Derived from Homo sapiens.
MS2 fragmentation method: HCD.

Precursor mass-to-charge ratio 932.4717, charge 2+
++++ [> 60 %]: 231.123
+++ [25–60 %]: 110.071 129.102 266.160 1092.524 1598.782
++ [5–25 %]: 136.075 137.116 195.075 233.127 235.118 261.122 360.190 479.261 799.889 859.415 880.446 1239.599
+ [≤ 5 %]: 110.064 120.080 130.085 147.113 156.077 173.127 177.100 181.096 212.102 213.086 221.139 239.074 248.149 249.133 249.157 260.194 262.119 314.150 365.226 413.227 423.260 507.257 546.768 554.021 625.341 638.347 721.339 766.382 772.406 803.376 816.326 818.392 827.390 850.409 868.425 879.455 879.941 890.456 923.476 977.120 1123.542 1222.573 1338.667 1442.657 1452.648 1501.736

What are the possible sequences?
KHPYVFPDGNANTYIK [firm]

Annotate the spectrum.
110.071 [immonium H], 120.080 [immonium F], 129.102 [y(1)-H2O], 130.085 [y(1)-NH3], 136.075 [immonium Y], 147.113 [y(1)], 213.086 [int(PD)], 233.127 [int(PY-CO)], 235.118 [int(HP)], 248.149 [b(2)-H2O], 249.133 [b(2)-NH3], 260.194 [y(2)], 261.122 [int(PY)], 266.160 [b(2)], 360.190 [int(PYV)], 423.260 [y(3)], 507.257 [int(PYVF)], 546.768 [y(10)^2], 625.341 [b(5)], 638.347 [y(5)], 721.339 [b(13)^2], 772.406 [b(6)], 799.889 [y(14)^2], 850.409 [b(15)-H2O^2], 859.415 [b(15)^2], 868.425 [y(15)^2], 880.446 [y(8)], 923.476 [parent-H2O^2], 1092.524 [y(10)], 1222.573 [y(11)-NH3], 1239.599 [y(11)], 1338.667 [y(12)], 1501.736 [y(13)], 1598.782 [y(14)]